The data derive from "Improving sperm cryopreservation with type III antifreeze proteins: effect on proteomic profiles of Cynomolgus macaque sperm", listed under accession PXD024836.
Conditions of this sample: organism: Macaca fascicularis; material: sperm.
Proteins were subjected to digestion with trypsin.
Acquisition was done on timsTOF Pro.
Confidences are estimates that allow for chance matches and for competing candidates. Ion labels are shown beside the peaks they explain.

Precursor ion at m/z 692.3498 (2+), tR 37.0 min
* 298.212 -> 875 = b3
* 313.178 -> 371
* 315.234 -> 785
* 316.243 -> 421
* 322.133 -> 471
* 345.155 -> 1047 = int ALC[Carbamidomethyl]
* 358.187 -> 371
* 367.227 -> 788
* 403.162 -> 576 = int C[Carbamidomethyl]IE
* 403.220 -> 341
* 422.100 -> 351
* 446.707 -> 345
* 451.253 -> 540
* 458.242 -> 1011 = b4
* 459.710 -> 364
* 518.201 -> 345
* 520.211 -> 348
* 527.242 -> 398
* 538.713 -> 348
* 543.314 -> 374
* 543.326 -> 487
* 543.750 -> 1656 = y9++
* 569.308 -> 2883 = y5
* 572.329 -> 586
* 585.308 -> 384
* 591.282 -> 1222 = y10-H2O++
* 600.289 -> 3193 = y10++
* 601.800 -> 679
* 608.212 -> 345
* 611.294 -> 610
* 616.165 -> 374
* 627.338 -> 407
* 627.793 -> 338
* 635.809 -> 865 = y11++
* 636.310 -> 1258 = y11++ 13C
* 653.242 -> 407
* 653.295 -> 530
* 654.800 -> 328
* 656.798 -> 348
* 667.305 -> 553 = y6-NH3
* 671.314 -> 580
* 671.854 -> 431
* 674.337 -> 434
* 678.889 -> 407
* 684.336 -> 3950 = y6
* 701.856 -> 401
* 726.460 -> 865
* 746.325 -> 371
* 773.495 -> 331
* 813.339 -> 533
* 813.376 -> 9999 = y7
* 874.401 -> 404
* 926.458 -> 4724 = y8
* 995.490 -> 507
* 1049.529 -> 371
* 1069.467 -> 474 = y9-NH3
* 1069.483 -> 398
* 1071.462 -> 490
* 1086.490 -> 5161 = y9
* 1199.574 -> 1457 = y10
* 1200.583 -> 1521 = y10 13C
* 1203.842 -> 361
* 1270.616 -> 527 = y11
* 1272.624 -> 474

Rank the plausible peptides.
IALC[Carbamidomethyl]IEDGSIHR (0.99)

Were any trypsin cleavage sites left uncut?
The peptide contains none.